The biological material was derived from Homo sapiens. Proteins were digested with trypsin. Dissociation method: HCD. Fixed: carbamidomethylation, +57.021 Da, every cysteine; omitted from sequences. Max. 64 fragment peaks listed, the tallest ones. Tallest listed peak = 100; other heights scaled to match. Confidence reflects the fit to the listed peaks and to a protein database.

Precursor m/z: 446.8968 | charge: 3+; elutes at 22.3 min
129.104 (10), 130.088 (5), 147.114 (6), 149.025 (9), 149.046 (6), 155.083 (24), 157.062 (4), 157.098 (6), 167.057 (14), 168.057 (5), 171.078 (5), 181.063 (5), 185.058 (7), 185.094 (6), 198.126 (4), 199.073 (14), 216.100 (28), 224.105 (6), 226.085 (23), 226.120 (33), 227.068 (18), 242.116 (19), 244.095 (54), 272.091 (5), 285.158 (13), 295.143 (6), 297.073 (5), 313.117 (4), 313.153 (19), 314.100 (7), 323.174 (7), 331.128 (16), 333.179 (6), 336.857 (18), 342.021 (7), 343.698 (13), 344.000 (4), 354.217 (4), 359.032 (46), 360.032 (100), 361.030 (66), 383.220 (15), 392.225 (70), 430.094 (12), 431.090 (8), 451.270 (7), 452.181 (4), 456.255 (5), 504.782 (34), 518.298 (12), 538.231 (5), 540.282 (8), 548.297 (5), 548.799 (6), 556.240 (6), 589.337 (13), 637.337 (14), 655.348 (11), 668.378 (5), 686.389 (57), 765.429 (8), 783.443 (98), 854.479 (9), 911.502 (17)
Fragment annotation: [(783.443, "y8"), (392.225, "y8^2+"), (686.389, "y7"), (244.095, "b2"), (504.782, "y11^2+"), (226.120, "int PGA"), (216.100, "a2"), (155.083, "int PG"), (226.085, "b2-H2O"), (242.116, "int SPG"), (313.153, "int SPGA"), (336.857, "y11^3+"), (227.068, "b2-NH3"), (911.502, "y10"), (331.128, "b3"), (383.220, "y8-H2O^2+"), (589.337, "y6"), (343.698, "y7^2+"), (518.298, "y5"), (129.104, "y1-H2O"), (854.479, "y9"), (765.429, "y8-H2O"), (540.282, "int PAGKAD"), (451.270, "int PPAGK"), (323.174, "int PGAP"), (314.100, "b3-NH3"), (548.799, "y12^2+ isotope"), (147.114, "y1"), (333.179, "y3"), (224.105, "int SPG-H2O"), (185.094, "int SP"), (556.240, "b6"), (157.098, "int SP-CO"), (548.297, "y12^2+"), (668.378, "y7-H2O"), (456.255, "y10^2+"), (538.231, "b6-H2O"), (130.088, "y1-NH3"), (313.117, "b3-H2O"), (354.217, "int PAGK")]
Best match: NESPGAPPAGKADK (99%)
Mods: none; Chemical formula: C56H91N17O21; Mass error: +8.2 ppm; Bond coverage: 10 of 13; Protein's organism: Homo sapiens; Order not shown by the fragments: N1-E2, G10-K11, A12-D13